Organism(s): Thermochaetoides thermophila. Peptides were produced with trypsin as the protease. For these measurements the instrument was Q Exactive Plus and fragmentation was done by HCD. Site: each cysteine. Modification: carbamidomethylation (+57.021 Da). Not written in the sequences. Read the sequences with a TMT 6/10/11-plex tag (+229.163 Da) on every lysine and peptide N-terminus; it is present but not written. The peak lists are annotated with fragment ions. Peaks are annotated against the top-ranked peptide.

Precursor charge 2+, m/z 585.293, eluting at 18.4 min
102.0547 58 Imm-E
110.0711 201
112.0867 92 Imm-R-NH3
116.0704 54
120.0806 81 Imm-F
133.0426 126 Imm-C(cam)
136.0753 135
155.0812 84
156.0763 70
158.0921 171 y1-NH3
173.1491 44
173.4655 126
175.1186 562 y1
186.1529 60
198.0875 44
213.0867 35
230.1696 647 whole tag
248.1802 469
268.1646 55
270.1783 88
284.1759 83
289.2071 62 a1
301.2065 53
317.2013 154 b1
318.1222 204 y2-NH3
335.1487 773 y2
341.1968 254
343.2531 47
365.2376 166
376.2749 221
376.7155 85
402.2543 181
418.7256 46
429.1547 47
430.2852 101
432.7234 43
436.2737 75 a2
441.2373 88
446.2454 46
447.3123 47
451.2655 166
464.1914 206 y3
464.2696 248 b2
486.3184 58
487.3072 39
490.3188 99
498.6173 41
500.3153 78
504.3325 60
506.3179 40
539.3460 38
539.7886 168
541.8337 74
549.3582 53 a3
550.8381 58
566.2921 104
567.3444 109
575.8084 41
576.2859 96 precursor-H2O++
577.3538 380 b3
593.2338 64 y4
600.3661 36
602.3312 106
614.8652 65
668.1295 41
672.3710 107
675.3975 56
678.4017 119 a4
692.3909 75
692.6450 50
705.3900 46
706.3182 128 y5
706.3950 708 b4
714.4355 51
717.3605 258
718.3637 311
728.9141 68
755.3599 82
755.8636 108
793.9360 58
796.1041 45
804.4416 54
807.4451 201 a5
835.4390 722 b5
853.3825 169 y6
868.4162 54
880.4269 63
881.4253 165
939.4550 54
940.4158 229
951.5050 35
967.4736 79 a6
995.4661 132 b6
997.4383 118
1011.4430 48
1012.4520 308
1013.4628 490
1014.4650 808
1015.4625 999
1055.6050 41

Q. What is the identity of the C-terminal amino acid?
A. R = arginine.

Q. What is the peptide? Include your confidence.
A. SFLEECR
Probability: 0.99

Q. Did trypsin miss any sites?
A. It has none.